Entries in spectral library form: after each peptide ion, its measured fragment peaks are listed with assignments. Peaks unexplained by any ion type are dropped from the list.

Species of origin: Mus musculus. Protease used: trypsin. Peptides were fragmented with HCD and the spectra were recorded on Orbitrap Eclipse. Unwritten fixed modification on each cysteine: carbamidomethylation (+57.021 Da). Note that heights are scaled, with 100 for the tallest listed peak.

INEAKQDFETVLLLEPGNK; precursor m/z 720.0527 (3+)
120.080	44	Imm-F
129.102	55	y1-H2O
147.112	20	y1
228.134	15	b2
243.134	21	internal LE
244.093	24	internal NE
357.177	14	b3
415.231	100	y4
526.263	16	y5-H2O
544.275	18	y5
579.775	35	b10-H2O++
588.780	18	b10++
657.355	37	y6
770.440	37	y7
883.521	32	y8
1158.544	14	b10-H2O
Confidence: secure, 99%